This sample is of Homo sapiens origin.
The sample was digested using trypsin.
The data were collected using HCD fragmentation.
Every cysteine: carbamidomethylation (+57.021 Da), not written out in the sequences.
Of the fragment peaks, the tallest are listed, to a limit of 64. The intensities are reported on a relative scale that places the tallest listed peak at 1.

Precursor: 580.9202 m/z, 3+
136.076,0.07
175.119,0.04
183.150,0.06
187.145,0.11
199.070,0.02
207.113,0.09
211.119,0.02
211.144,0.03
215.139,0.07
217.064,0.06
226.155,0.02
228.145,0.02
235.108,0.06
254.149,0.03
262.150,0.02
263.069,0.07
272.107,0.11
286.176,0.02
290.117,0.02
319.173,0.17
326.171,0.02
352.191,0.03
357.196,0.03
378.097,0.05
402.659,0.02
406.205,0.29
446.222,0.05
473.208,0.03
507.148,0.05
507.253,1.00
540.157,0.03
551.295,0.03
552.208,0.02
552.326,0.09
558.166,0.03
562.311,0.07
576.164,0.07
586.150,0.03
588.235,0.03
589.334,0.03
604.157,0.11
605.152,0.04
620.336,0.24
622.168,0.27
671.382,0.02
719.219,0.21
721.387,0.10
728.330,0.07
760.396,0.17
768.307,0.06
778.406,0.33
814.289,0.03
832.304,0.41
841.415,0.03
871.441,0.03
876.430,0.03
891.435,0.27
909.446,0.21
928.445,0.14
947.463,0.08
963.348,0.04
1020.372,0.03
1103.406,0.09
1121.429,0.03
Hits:
#1 M[+15.9949]DDEDPIMGTITSGSR (confident)
Mods: oxidation on M1
Molecular formula: C68H113N19O30S2
Monoisotopic mass: 1739.7342 Da
Bonds covered: 13 of 15
From protein: Sialic acid-binding Ig-like lectin 5 (SIGLEC5, O15389)
Protein positions: 476-491
Taxon: Homo sapiens
Observed mass: 1739.739 Da
Residues whose order the peaks leave open: M1-D2, E4-D5
Ions assigned: 175.119 (y1+) | 183.150 (int. PI-CO) | 187.145 (int. TI-CO) | 199.070 (b2-CH4SO+) | 211.144 (int. PI) | 215.139 (int. TI) | 262.150 (y2+) | 263.069 (b2+) | 272.107 (int. MGT-H2O) | 290.117 (int. MGT) | 319.173 (y3+) | 326.171 (int. DPI) | 352.191 (y7-H2O++) | 378.097 (b3+) | 406.205 (y4+) | 446.222 (y9-H2O++) | 507.253 (y5+) | 551.295 (y11-H2O++) | 558.166 (b5-CH4SO+) | 604.157 (b5-H2O+) | 620.336 (y6+) | 622.168 (b5+) | 719.219 (b6+) | 721.387 (y7+) | 760.396 (y8-H2O+) | 768.307 (b7-CH4SO+) | 778.406 (y8+) | 814.289 (b7-H2O+) | 832.304 (b7+) | 891.435 (y9-H2O+) | 909.446 (y9+) | 963.348 (b8+) | 1020.372 (b9+) | 1103.406 (b10-H2O+)